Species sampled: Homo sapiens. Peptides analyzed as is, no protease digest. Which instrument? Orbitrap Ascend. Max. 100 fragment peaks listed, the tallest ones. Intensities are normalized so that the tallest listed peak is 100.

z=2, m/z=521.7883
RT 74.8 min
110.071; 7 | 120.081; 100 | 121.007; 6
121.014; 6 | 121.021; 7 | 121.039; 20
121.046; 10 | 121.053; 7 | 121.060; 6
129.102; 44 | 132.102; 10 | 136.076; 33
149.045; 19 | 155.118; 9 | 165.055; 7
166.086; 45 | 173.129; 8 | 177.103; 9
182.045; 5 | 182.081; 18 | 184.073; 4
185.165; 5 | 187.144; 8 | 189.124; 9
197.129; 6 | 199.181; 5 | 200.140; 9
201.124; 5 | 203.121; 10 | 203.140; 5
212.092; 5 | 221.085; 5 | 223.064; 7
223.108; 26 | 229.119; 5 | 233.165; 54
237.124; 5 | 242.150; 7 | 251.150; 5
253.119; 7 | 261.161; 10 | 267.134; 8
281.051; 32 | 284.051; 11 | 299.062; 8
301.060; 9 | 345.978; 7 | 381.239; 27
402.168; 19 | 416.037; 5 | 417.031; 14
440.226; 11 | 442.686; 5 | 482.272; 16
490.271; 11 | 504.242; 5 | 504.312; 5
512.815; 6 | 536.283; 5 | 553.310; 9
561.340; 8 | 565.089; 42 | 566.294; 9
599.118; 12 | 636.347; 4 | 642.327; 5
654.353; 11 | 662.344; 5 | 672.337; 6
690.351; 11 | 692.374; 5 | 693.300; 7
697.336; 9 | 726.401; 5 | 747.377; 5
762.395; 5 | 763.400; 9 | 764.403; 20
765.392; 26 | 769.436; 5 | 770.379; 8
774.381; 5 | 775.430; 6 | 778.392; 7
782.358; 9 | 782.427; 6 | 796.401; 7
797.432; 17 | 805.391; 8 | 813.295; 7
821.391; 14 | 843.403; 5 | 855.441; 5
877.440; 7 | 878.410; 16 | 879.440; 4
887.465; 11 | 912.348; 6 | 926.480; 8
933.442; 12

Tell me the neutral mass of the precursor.
1041.562 Da [(m/z − 1.00728) × 2].

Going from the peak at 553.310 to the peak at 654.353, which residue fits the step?
It works out to 101.043, which fits threonine (T) (residue mass 101.048).

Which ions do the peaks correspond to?
y1+ +L 132.102
y4+ +GHN 440.226
y5+ +L 553.310
y6+ +T 654.353
b2+ +FL 261.161
b4+ +QT 490.271
b7+ +LGH 797.432
y2-NH3+ 229.119
y5-NH3+ 536.283
y6-H2O+ 636.347
y7-H2O+ 764.403
y7-NH3+ 765.392
a2+ 233.165
a7+ 769.436
imm. H 110.071
imm. F 120.081

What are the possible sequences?
FLQTLGHNL
Match probability: 0.99